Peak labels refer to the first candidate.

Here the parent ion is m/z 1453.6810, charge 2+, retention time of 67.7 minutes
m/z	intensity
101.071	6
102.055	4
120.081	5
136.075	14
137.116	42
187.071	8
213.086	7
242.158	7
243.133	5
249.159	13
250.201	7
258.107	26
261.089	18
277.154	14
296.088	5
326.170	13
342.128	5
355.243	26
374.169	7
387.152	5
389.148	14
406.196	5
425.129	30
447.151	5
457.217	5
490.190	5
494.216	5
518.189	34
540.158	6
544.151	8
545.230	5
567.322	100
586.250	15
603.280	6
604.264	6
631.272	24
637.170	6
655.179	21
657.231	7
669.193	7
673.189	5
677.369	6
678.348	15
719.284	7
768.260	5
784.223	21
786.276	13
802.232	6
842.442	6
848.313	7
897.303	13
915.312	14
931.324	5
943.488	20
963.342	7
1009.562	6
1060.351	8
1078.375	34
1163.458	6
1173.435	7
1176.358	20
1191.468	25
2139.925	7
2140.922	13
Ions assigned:
y2	242.16
y3	355.24
y5	567.32
y7	842.44
y8	943.49
y18	2139.93
b3	258.11
b4	389.15
b5	518.19
b6	631.27
y1-H2O	137.12
y6-H2O	677.37
y6-NH3	678.35
a2	101.07
a5	490.19
a6	603.28
int PDL	326.17
int GEME	447.15
int PFNGE	545.23
immonium E	102.06
immonium F	120.08
immonium Y	136.08
y18 13C	2140.92
Proposed sequence: AGEMELK(+8.01)PFNGEDYTC(+57.02)ITFQPDLSK(+8.01)
Probability correct: 0.90
Runners-up: n/a
Formula: C115[13C]12H192N26[15N]4O43S2; Calculated mass: 2905.3485 Da; Precursor mass error: -0.4 ppm; Cleavages seen: 10 of 24

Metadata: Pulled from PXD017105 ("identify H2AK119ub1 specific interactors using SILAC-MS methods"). Origin (species): Homo sapiens. The sample: strain: HEK293T; material: nuclear extract pull-down; extract: mononucleosome pull-down, in-gel digest; bait: H2AK119ub1 mononucleosome and unmodified H2A mononucleosome mixed. Enzyme used for proteolysis: trypsin. Tandem mass spectra were obtained on Q Exactive by means of HCD fragmentation.